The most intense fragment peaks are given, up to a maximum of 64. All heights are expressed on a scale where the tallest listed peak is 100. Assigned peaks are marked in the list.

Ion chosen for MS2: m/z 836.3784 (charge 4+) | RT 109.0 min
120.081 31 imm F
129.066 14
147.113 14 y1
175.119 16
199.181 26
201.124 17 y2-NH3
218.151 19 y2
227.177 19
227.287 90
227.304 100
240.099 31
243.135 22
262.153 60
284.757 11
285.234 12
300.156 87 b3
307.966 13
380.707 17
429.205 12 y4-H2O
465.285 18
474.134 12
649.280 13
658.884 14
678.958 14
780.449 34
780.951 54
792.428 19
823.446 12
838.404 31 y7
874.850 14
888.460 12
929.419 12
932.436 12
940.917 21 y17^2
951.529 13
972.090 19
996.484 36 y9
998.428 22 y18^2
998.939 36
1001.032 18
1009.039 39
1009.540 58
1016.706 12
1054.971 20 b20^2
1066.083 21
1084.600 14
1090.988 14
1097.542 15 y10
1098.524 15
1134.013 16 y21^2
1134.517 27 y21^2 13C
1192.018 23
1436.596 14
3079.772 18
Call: ADLLEQGSFDSAIDGC[Methylthio]HGVFHTASPFFNDAK
Match probability: 0.90
Modifications: methylthio (MMTS) blocking on C16; Molecular formula: C147H212N38O48S2; Monoisotopic mass: 3341.4758 Da; Matched intensity: 27%; Bonds covered: 10 of 30; Measured neutral mass: 3341.484 Da; Residues the ladder does not order: A1-L3, L4-D10, S11-I13, G15-F20, A23-S24, P25-D29

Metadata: Species: Arabidopsis thaliana. The digesting enzyme was trypsin. Setup: Orbitrap Exploris 480, HCD.